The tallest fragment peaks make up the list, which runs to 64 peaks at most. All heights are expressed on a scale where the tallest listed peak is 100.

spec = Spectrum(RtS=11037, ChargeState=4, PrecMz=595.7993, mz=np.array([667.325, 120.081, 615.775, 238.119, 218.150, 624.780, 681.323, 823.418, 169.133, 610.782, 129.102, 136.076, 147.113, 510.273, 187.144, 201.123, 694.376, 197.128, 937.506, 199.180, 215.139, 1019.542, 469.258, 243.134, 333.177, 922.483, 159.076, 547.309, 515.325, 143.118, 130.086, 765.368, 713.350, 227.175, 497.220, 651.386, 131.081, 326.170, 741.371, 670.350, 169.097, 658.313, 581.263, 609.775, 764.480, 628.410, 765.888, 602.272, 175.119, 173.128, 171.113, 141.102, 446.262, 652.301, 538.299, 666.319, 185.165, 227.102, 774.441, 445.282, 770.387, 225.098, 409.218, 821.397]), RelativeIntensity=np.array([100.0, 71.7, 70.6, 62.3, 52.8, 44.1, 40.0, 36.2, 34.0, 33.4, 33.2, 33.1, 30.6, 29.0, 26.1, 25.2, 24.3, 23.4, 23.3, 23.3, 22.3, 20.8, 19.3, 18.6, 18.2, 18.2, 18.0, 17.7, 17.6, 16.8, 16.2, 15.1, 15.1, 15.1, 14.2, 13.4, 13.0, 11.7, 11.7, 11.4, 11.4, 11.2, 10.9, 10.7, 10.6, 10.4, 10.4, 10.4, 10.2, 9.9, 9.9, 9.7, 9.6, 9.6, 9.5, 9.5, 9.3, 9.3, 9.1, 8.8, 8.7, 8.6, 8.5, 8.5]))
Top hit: unknown
Observed mass: 2379.168 Da

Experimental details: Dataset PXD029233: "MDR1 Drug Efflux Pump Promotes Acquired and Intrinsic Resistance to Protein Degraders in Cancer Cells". Origin (species): Homo sapiens. Conditions of this sample: strain: SUM159; material: cancer cells; resistance: MZ1-resistant; extract: total proteome. Proteolysis: trypsin. Fragmented using HCD.